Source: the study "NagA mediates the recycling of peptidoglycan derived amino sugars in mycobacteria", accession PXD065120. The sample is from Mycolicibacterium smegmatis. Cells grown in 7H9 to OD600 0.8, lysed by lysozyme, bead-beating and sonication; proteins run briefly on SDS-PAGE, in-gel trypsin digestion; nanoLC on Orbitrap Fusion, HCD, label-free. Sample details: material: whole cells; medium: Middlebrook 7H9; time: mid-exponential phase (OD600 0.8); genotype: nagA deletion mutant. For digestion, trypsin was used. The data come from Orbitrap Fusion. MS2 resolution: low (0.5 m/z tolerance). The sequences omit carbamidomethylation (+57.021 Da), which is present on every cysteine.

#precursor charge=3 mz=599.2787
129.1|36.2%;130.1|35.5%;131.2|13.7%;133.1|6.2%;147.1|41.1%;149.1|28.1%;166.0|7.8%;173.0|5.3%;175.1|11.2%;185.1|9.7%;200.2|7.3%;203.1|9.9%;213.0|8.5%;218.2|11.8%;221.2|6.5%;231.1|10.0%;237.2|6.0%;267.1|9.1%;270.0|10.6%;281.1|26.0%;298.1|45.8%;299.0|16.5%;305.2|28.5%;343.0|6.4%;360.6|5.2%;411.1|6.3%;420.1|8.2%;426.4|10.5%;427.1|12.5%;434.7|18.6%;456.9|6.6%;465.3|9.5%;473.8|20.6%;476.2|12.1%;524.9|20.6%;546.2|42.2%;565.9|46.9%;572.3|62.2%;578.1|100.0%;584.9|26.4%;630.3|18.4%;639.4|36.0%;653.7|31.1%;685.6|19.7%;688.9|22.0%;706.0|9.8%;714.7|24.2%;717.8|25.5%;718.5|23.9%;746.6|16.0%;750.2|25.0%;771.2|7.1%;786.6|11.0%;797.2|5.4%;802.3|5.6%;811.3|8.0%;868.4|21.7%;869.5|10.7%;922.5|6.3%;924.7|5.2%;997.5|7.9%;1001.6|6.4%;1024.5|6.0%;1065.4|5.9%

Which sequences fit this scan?
CHEHRPELAM[+15.9949]VDSAK - confident, 99%

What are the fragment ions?
565.9 b9^2+, 298.1 b2, 546.2 y14^3+ or b4-H2O, 147.1 y1, 129.1 y1-H2O, 639.4 b10^2+, 305.2 y3, 750.2 y13^2+, 688.9 b11^2+, 473.8 b7^2+, 685.6 y12^2+, 630.3 b10-H2O^2+, 746.6 b12^2+, 427.1 b3, 218.2 y2, 270.0 a2, 420.1 y4, 200.2 y2-H2O, 133.1 a1